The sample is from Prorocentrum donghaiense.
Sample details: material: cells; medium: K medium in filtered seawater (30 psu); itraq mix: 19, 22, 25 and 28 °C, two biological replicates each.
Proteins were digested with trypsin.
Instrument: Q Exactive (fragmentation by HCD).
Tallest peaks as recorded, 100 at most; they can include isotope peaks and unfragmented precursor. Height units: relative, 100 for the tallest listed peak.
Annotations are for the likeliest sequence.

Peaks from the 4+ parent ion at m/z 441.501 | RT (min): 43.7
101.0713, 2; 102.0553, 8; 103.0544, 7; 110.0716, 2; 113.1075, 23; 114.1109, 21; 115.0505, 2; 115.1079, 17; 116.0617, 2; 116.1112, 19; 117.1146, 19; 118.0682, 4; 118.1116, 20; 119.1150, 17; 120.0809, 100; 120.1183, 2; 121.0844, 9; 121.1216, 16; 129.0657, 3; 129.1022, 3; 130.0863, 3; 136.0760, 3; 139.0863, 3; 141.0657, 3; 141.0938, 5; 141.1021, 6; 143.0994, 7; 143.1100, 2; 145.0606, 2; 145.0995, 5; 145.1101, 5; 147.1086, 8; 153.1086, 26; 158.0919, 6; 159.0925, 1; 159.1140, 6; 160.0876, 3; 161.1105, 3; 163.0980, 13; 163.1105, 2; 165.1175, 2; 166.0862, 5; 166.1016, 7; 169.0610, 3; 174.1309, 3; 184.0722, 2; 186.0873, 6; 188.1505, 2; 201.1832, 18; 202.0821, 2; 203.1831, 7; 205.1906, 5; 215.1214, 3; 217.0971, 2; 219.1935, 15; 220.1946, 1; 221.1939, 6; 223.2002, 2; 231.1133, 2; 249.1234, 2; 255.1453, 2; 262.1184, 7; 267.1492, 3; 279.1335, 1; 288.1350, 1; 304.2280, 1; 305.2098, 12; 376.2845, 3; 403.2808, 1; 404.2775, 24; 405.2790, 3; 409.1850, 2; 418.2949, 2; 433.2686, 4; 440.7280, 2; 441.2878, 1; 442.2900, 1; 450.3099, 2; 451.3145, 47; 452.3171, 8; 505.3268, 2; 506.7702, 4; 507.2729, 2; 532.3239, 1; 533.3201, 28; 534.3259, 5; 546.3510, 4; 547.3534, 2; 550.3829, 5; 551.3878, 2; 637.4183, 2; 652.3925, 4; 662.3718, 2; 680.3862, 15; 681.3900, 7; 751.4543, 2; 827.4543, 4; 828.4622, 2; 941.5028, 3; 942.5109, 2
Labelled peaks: 451.3145: y1 | 550.3829: y2 | 637.4183: y3 | 751.4543: y5 | 404.2775: b1 | 533.3201: b2 | 680.3862: b3 | 827.4543: b4 | 941.5028: b5 | 662.3718: b3-H2O | 376.2845: a1 | 505.3268: a2 | 652.3925: a3 | 184.0722: GGS-H2O internal | 186.0873: AGG internal | 202.0821: GGS internal | 409.1850: FFN internal | 102.0553: Imm-E | 305.2098: tag ion | 113.1075: reporter ion | 114.1109: reporter ion | 115.1079: reporter ion | 116.1112: reporter ion | 117.1146: reporter ion | 118.1116: reporter ion | 119.1150: reporter ion | 120.1183: reporter ion | 121.1216: reporter ion | 405.2790: b1 isotope | 452.3171: y1 isotope | 534.3259: b2 isotope | 551.3878: y2 isotope | 681.3900: b3 isotope | 828.4622: b4 isotope | 942.5109: b5 isotope
Best match: [iTRAQ8plex]-VEFFNAGGSVK[iTRAQ8plex]
P(correct): 99%
PTMs: an iTRAQ 8-plex tag on the N-terminus and an iTRAQ 8-plex tag on K11
Elemental formula: C67[13C]14H127N19[15N]2O22
Explained intensity: 49%
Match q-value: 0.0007
Neutral mass: 1761.975 Da